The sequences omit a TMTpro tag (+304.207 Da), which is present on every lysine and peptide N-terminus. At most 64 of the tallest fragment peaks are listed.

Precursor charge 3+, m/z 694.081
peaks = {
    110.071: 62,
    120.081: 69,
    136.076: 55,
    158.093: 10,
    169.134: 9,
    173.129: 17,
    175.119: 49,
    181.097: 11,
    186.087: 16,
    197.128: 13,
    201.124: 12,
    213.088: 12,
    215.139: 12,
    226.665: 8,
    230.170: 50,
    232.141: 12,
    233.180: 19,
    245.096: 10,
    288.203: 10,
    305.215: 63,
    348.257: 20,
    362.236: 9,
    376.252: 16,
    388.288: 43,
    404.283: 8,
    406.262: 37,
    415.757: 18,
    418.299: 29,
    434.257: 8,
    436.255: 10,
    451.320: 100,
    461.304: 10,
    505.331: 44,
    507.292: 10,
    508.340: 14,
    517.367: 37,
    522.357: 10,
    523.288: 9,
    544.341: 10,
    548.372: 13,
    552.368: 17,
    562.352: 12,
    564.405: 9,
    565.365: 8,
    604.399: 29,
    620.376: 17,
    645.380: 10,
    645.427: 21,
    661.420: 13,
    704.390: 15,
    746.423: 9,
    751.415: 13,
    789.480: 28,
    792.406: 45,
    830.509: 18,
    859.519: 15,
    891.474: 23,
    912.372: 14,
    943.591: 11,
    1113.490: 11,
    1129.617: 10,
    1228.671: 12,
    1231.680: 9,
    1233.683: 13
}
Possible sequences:
1) LVQQGLLTPDM[Oxidation]LK: 99%
Chemical formula: C81[13C]14H164N18[15N]4O26S
Calculated mass: 2079.2259 Da
Bonds covered: 7 of 12
From protein: ATP-dependent RNA helicase SUPV3L1, mitochondrial (SUPV3L1, Q8IYB8)
Protein positions: 737-749
Species: Homo sapiens
What each peak is: 451.320 = y1, 305.215 = tag ion, 517.367 = b2, 418.299 = b1, 645.427 = b3, 830.509 = b5, 859.519 = y5-64, 943.591 = b6, 645.380 = y9-18(2+), 564.405 = y2

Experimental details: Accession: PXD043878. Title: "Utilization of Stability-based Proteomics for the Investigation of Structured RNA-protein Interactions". Organism(s): Homo sapiens. Experimental condition: strain: LNCaP; material: nuclear lysate. Cleavage enzyme: trypsin. Note that the data were acquired on Orbitrap Exploris 480 with HCD fragmentation.